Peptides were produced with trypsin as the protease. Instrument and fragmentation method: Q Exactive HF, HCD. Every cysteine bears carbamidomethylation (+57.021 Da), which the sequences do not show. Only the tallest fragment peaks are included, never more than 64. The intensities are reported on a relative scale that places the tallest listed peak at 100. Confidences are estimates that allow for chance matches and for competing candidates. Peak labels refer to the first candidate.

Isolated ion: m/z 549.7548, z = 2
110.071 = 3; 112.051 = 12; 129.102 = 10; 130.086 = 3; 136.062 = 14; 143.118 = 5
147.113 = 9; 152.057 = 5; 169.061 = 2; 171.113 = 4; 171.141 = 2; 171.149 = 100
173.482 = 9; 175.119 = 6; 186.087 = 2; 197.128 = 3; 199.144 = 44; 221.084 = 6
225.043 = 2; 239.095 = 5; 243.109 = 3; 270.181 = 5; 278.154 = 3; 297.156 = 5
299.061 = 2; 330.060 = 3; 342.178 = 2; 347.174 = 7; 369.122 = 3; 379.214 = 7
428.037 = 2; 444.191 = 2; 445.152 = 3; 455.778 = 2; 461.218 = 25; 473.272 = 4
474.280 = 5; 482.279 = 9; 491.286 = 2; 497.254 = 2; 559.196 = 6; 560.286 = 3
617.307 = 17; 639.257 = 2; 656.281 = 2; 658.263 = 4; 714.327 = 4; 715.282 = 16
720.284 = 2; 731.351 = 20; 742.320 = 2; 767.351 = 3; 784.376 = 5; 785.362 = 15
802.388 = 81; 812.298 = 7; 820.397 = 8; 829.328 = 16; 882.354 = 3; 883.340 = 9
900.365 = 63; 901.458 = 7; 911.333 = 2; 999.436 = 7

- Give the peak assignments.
  y1 +K (147.113), y2 +M (278.154), y3 +S[Phospho] (445.152), y4 +N (559.196), y5 +V (658.263), y6 +G (715.282), y7 +N (829.328), y8 +A (900.365), y9 +V (999.436), b2 +VV (199.144), b3 +A (270.181), y1-H2O (129.102), y1-NH3 (130.086), y3-H3PO4 (347.174), y4-H3PO4 (461.218), y5-H3PO4 (560.286), y6-H3PO4 (617.307), y7-H3PO4 (731.351), y7-NH3 (812.298), y8-H3PO4 (802.388), y8-H2O (882.354), y8-NH3 (883.340), y9-H3PO4 (901.458), a2 (171.149), int VA-CO (143.118), int VA (171.113), int AN (186.087), int ANG (243.109), int VANG (342.178)

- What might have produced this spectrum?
  VVANGVNS[Phospho]MK
Conf.: 99%

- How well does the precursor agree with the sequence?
  Using the theoretical m/z of 549.7543, one obtains an error of +0.9 ppm.

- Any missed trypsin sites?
  Missed cleavages: none.

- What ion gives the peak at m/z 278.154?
  mz=278.154; ion=y2; description=the last 2 residues (MK), charge 1+